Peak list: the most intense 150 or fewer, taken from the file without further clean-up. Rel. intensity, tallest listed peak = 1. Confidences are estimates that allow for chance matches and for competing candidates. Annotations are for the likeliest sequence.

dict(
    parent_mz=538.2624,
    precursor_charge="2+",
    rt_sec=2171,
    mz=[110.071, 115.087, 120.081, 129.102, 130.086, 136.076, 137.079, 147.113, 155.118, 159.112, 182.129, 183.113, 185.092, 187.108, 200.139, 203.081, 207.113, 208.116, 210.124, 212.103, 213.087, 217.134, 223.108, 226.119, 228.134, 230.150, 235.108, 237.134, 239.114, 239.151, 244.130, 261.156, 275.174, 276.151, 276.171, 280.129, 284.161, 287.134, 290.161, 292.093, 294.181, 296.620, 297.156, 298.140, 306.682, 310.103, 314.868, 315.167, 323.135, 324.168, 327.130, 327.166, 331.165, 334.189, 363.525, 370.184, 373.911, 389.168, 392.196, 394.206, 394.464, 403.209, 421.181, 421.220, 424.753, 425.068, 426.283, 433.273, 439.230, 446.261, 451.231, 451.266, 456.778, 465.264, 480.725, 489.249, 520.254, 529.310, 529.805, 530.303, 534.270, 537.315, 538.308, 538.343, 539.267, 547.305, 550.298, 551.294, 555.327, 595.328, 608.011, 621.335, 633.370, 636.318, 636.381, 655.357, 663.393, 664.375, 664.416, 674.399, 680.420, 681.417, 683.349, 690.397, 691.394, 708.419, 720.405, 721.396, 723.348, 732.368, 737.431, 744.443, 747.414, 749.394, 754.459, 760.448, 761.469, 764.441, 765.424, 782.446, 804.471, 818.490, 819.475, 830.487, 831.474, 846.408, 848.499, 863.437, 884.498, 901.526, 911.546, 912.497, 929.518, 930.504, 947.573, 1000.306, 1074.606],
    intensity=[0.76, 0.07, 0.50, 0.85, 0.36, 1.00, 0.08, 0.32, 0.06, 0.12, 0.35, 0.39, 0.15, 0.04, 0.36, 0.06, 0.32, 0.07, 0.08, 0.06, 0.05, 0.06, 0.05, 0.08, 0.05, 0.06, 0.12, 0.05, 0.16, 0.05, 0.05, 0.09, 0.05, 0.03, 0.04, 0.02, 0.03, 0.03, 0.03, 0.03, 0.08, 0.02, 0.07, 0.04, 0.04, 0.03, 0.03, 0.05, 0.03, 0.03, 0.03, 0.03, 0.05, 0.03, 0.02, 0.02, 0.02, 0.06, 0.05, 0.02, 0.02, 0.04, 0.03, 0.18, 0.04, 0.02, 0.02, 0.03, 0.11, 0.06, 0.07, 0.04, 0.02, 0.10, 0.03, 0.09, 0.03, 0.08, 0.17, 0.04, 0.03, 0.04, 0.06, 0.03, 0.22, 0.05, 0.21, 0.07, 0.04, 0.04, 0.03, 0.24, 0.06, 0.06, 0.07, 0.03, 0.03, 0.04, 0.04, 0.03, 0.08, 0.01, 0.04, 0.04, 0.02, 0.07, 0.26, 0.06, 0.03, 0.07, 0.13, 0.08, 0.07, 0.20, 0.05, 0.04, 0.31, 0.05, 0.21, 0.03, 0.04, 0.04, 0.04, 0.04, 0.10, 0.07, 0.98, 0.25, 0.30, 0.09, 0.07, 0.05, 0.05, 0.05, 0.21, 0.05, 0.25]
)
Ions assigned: 120.081 immonium F, 185.092 a2, 213.087 b2, 310.103 b3-NH3, 327.130 b3, 451.231 y3, 550.298 y4, 621.335 y5, 732.368 y6-NH3, 749.394 y6, 846.408 y7-NH3, 863.437 y7
Putative peptide: DPNQAVREF
Confidence in the match: good, 90%
Modified residues: none
Formula: C46H70N14O16
Theoretical neutral mass: 1074.5094 Da
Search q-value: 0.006
Organism: Homo sapiens
Precursor neutral mass: 1074.510 Da
Order taken from the database: D1-P2, R7-F9
Likely interfering peptide: QVSPRITFK (2+), giving 147.113 y1, 228.134 b2, 294.181 y2, 315.167 b3, 664.416 y5, 761.469 y6, 848.499 y7, 929.518 b8, 947.573 y8

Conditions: The analysed material came from Homo sapiens. The peptides were not produced by a protease digestion step. MS instrument: orbitrap.